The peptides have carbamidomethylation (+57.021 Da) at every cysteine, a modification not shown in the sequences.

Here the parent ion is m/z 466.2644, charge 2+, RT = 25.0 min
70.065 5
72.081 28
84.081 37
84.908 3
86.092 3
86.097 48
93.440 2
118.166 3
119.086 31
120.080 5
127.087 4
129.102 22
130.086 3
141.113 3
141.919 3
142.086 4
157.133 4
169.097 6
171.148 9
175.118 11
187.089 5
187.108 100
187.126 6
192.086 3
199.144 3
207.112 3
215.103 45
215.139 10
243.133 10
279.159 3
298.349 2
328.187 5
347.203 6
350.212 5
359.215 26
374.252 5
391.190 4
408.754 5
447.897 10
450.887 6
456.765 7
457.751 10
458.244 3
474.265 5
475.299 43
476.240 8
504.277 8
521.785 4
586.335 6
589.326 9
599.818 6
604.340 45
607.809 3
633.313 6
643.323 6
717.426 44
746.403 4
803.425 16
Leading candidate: KGIEISER
Match confidence: 95%
Modifications: none; Elemental formula: C39H70N12O14; Precursor mass error: +0.9 ppm; Explained intensity: 21%; Neutral mass: 930.514 Da
Peaks accounted for: {"84.081": "immonium K-17", "86.097": "immonium L/I", "169.097": "b2-17", "175.118": "y1", "391.190": "y3", "457.751": "precursor-17^2", "504.277": "y4", "633.313": "y5", "746.403": "y6", "803.425": "y7"}
Probably co-isolated: DVLETARK, charge 2, m/z 466.26; its peaks: b2 215.103, b3 328.187, y3 374.252, y4 475.299, y5 604.340, y6 717.426

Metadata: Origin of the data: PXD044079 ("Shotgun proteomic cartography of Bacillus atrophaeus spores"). Organism: Bacillus atrophaeus ATCC 9372. Sample details: strain: ATCC 9372; material: spores; extract: SDS-PAGE single band, trypsin digest. The peptides result from digestion with trypsin. Instrument = Q Exactive HF.